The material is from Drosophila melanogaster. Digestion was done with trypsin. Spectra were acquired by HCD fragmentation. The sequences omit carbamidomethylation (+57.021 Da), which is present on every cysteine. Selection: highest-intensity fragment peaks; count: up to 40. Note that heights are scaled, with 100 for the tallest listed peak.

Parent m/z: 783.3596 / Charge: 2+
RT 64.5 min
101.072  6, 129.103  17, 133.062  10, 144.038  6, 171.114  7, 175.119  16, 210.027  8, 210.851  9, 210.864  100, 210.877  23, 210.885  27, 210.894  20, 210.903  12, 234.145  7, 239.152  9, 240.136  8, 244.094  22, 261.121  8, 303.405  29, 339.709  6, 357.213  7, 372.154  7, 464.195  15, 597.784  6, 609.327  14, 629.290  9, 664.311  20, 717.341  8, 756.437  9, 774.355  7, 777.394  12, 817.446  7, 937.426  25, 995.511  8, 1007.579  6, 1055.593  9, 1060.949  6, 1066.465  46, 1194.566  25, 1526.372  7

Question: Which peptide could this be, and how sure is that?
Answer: DQQKECLSICER, 99%

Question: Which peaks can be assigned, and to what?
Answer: 101.07 (immonium Q) | 175.12 (y1) | 244.09 (b2) | 372.15 (b3) | 464.20 (y3) | 597.78 (y9²⁺) | 629.29 (b5) | 664.31 (y5) | 774.36 (precursor-H2O²⁺) | 777.39 (y6) | 937.43 (y7) | 1066.47 (y8) | 1194.57 (y9)

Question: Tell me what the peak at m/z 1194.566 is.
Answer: Ion y9 is the peak at m/z 1194.566: the last 9 residues (KECLSICER), charge 1+.

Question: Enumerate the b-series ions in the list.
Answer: b2, b3 and b5.

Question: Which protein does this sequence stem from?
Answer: Large ribosomal subunit protein bL21m (mRpL21, Q9VVX4), residues 54 to 65.

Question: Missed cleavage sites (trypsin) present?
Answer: Cleavage did not occur after K4; the total is 1.